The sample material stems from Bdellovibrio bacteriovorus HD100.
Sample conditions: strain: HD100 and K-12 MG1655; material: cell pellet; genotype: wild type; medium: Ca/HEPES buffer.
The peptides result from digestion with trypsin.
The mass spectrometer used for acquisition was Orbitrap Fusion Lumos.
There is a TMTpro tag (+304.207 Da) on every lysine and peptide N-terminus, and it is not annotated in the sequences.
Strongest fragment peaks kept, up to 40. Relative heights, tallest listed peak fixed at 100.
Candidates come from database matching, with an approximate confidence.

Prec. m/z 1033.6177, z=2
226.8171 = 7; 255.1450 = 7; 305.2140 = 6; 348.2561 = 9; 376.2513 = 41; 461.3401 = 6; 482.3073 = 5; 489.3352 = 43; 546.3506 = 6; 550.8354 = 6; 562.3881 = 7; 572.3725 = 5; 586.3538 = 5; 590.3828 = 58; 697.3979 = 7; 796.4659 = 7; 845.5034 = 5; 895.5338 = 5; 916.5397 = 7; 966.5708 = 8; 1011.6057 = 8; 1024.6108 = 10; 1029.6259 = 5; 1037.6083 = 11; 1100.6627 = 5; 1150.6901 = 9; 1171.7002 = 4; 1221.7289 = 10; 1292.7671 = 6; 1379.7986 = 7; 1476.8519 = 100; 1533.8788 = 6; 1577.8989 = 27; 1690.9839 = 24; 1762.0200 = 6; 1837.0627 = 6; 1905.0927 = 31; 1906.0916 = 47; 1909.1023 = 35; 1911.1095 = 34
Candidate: ALTPSAALAAVVGASPLPR, confident, 99%
Precursor error: -0.6 ppm
Explained intensity: 71%
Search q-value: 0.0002
Protein's organism: Bdellovibrio bacteriovorus
Order taken from the database: G13-S15, P16-R19
Marked peaks: 1476.8519 = y16; 590.3828 = b3; 489.3352 = b2; 376.2513 = b1; 1577.8989 = y17; 1690.9839 = y18; 1037.6083 = y11; 1024.6108 = parent-H2O++; 1221.7289 = y13; 348.2561 = a1; 1150.6901 = y12; 1011.6057 = b8-H2O; 966.5708 = y10; 562.3881 = a3; 697.3979 = y7; 916.5397 = b7; 255.1450 = y2-NH3; 1379.7986 = y15; 796.4659 = y8; 461.3401 = a2; 1292.7671 = y14; 305.2140 = whole tag; 1100.6627 = b9; 482.3073 = y4; 845.5034 = b6; 895.5338 = y9; 572.3725 = b3-H2O; 1029.6259 = b8; 1171.7002 = b10